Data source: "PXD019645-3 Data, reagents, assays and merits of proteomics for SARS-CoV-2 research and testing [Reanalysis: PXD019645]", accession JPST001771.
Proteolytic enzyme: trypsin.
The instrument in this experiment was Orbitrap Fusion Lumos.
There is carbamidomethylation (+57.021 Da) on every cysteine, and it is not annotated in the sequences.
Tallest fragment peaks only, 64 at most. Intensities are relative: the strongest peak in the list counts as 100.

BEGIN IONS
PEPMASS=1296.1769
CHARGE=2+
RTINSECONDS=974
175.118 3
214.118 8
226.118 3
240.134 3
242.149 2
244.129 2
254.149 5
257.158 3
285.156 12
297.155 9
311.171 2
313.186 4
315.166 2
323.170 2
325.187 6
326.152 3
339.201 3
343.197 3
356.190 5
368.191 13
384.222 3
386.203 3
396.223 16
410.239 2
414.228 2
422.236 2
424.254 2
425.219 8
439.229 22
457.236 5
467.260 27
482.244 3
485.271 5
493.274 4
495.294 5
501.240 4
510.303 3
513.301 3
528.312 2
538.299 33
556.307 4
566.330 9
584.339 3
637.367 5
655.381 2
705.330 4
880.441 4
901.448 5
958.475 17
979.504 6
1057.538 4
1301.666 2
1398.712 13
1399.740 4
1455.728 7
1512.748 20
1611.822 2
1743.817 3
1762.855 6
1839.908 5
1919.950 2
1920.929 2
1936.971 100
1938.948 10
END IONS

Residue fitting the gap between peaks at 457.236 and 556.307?
The match is valine (V): gap 99.071, residue mass 99.068.

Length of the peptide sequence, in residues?
It has 28 residues.

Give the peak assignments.
175.118 -> y1, 501.240 -> y5, 705.330 -> y7, 901.448 -> y9, 958.475 -> y10, 1057.538 -> y11, 1301.666 -> y13, 1398.712 -> y14, 1455.728 -> y15, 1512.748 -> y16, 1611.822 -> y17, 1839.908 -> y19, 1936.971 -> y20, 214.118 -> b3, 285.156 -> b4, 356.190 -> b5, 457.236 -> b6, 556.307 -> b7, 655.381 -> b8, 1919.950 -> y20-NH3, 439.229 -> b6-H2O, 538.299 -> b7-H2O, 637.367 -> b8-H2O, 257.158 -> a4, 528.312 -> a7, 226.118 -> internal AAT-H2O, 244.129 -> internal AAT, 254.149 -> internal VGP, 311.171 -> internal VGGP, 315.166 -> internal AAAT, 326.152 -> internal PPM, 343.197 -> internal AATV, 425.219 -> internal VPPM, 482.244 -> internal PPMVG

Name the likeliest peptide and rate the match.
- AAAAATVVPPMVGGPPFVGPVGFGPGDR: high, 99%

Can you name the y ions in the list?
y1, y5, y7, y9, y10, y11, y13, y14, y15, y16, y17, y19 and y20.